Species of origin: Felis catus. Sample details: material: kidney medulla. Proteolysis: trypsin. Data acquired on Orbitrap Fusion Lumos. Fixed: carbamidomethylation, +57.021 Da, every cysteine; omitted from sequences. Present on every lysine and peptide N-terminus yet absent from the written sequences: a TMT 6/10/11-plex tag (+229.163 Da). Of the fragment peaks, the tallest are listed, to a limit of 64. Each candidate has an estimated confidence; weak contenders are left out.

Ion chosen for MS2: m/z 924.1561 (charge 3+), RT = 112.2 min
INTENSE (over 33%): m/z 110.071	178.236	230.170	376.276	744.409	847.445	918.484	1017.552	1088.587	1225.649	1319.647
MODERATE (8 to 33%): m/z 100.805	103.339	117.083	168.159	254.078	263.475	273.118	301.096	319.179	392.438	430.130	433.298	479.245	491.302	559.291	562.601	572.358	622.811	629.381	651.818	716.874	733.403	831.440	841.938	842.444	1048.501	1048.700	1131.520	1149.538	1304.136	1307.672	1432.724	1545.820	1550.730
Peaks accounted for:
ion	m/z
immonium H	110.071
intact tag	230.170
y_1	376.276
y_2	491.302
b_3	572.358
b_4	629.381
y_4	733.403
b_5	744.409
b_6	831.440
b_14²⁺	841.938
b_14²⁺ M+1	842.444
y_5	847.445
y_6	918.484
y_7	1017.552
b_8	1048.501
y_8	1088.587
b_9-H2O	1131.520
b_9	1149.538
y_9	1225.649
b_11	1319.647
b_12	1432.724
b_13	1545.820
Leading candidate: QTIGN(+0.98)SCGTIGLIHAVANNQDK (very strong)
PTMs: deamidation on N5
Chemical formula: C111[13C]8H198N32[15N]2O39S
Calculated monoisotopic mass: 2769.4485 Da
Error: -0.7 ppm
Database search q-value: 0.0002
Taxon: Felis catus